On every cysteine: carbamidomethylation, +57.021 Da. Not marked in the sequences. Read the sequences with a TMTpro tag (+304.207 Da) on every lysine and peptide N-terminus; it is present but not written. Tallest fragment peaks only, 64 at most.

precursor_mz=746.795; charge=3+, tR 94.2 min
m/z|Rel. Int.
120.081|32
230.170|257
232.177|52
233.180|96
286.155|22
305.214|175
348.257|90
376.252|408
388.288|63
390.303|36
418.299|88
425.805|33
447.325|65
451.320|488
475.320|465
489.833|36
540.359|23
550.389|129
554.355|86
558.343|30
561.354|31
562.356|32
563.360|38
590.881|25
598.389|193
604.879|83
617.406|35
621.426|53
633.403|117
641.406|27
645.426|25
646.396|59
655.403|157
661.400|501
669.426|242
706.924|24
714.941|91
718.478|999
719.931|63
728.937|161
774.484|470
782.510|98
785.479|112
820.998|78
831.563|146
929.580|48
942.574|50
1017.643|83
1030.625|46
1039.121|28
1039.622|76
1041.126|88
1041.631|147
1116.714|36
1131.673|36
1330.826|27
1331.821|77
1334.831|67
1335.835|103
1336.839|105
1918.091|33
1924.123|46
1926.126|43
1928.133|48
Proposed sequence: LKQETTFLAFK (prob. 0.99)
Modifications: only the fixed ones | Molecular formula: C87[13C]21H175N17[15N]6O26 | Theoretical neutral mass: 2237.3605 Da | Explained intensity: 30% | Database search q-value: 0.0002 | Protein match: Integrator complex subunit 12 (INTS12, Q96CB8) | Position in protein: 253-263 | Taxon: Homo sapiens | Observed mass: 2237.363 Da | Order not shown by the fragments: none
Identified fragments: [(451.320, "y(1)"), (669.426, "y(3)"), (598.389, "y(2)"), (305.214, "whole tag"), (728.937, "b(7)^2"), (655.403, "b(6)^2"), (785.479, "b(8)^2"), (782.510, "y(4)"), (418.299, "b(1)"), (554.355, "b(4)^2"), (604.879, "b(5)^2"), (820.998, "b(9)^2"), (719.931, "b(7)-H2O^2"), (646.396, "b(6)-H2O^2"), (929.580, "y(5)"), (1030.625, "y(6)"), (390.303, "a(1)"), (489.833, "b(3)^2"), (1131.673, "y(7)"), (425.805, "b(2)^2"), (120.081, "immonium F")]

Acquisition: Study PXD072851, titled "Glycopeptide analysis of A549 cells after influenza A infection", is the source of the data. The sample: organism: Homo sapiens; influenza A virus; strain: A549; material: cells; fraction: F14. The sample was digested using trypsin. Peptides were fragmented with HCD.